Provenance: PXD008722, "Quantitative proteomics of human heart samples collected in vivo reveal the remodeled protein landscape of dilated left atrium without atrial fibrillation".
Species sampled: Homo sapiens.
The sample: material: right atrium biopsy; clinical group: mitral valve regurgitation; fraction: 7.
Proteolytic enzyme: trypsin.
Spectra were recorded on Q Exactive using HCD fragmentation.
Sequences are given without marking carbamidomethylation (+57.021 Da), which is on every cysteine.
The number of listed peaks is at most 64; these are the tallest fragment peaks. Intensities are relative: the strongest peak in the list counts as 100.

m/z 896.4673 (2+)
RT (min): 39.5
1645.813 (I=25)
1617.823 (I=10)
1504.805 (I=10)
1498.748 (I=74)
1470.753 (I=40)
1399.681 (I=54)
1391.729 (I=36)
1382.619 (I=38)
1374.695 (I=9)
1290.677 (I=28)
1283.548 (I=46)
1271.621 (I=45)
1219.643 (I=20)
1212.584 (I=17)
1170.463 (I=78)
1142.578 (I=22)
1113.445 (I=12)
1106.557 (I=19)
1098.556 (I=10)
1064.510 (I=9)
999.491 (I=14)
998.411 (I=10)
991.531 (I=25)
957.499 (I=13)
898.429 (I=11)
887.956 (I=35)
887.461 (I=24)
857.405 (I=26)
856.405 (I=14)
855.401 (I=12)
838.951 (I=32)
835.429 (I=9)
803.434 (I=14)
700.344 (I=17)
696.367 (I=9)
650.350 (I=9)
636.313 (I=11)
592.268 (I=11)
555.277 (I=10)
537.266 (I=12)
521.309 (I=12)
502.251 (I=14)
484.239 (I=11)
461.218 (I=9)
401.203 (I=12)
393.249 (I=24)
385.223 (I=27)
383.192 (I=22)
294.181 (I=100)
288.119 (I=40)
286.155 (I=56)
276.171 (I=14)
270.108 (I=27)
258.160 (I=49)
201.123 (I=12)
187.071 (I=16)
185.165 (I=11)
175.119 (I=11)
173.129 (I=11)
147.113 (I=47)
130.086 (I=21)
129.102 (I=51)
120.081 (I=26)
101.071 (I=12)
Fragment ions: Q immonium at 101.07; F immonium at 120.08; y(1)-H2O at 129.10; y(1)-NH3 at 130.09; y(1) at 147.11; b(2) at 187.07; b(3)-H2O at 270.11; y(2)-H2O at 276.17; b(3) at 288.12; y(2) at 294.18; b(4)-H2O at 383.19; y(3) at 393.25; b(4) at 401.20; b(5)-H2O at 484.24; b(5) at 502.25; y(4) at 521.31; b(6)-H2O at 555.28; b(12)++ at 636.31; y(5) at 650.35; y(12)++ at 696.37; b(13)++ at 700.34; y(14)++ at 803.43; y(7) at 835.43; y(15)++ at 838.95; precursor-H2O++ at 887.46; precursor-NH3++ at 887.96; b(9) at 957.50; y(8) at 991.53; y(9) at 1106.56; b(11) at 1142.58; y(10) at 1219.64; b(12) at 1271.62; y(11) at 1290.68; y(12)-NH3 at 1374.70; y(12) at 1391.73; b(13) at 1399.68; a(14) at 1470.75; b(14) at 1498.75; y(13) at 1504.81; a(15) at 1617.82; b(15) at 1645.81
Sequence: DATLTALDRGQQ(deam)QVFK [very high, 99%]
Modified residues: deamidation on Q12; Elemental formula: C77H126N22O27; Calculated mass: 1790.9163 Da; Precursor error: +2.1 ppm; Bond coverage: 14 of 15; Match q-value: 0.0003; Protein: Trifunctional enzyme subunit alpha, mitochondrial (HADHA, P40939); Organism: Homo sapiens; Measured neutral mass: 1790.920 Da; Order not shown by the fragments: G10-Q11